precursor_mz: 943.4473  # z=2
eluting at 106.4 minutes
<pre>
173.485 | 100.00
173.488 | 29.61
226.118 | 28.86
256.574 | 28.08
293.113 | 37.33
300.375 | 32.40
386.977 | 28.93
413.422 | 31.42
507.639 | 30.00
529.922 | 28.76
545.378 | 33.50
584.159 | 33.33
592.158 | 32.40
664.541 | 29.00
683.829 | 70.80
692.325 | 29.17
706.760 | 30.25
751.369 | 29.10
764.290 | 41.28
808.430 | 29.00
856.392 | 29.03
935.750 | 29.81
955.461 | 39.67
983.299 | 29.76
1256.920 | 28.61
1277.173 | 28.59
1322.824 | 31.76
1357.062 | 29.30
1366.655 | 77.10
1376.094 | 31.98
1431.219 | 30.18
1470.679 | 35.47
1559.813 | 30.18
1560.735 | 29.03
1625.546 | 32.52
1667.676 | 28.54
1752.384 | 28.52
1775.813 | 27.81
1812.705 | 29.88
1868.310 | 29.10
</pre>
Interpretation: EYVQPQWVFDSANFR - fairly high, 90%
Modifications: none
Mass error: +0.3 ppm
Intensity explained: 18%
Backbone bonds with an ion: 4 of 14
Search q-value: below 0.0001
Order not shown by the fragments: E1-Y2, V3-Q4, P5-W7, F9-R15
Peak annotations:
<pre>
173.485 | 100.00 (n/a)
173.488 | 29.61 (n/a)
226.118 | 28.86 (n/a)
256.574 | 28.08 (n/a)
293.113 | 37.33 (b2)
300.375 | 32.40 (n/a)
386.977 | 28.93 (n/a)
413.422 | 31.42 (n/a)
507.639 | 30.00 (n/a)
529.922 | 28.76 (n/a)
545.378 | 33.50 (n/a)
584.159 | 33.33 (n/a)
592.158 | 32.40 (n/a)
664.541 | 29.00 (n/a)
683.829 | 70.80 (y11²⁺)
692.325 | 29.17 (n/a)
706.760 | 30.25 (n/a)
751.369 | 29.10 (n/a)
764.290 | 41.28 (n/a)
808.430 | 29.00 (n/a)
856.392 | 29.03 (y7)
935.750 | 29.81 (n/a)
955.461 | 39.67 (y8)
983.299 | 29.76 (n/a)
1256.920 | 28.61 (n/a)
1277.173 | 28.59 (n/a)
1322.824 | 31.76 (n/a)
1357.062 | 29.30 (n/a)
1366.655 | 77.10 (y11)
1376.094 | 31.98 (n/a)
1431.219 | 30.18 (n/a)
1470.679 | 35.47 (n/a)
1559.813 | 30.18 (n/a)
1560.735 | 29.03 (n/a)
1625.546 | 32.52 (n/a)
1667.676 | 28.54 (n/a)
1752.384 | 28.52 (n/a)
1775.813 | 27.81 (n/a)
1812.705 | 29.88 (n/a)
1868.310 | 29.10 (n/a)
</pre>

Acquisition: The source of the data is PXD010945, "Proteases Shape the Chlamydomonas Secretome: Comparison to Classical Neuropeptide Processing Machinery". The sample comes from Chlamydomonas reinhardtii. The sample: material: soluble secretome of mating gametes; extract: SDS-PAGE gel slice, tryptic digest. The proteins had been digested by trypsin. Which instrument? Orbitrap Fusion.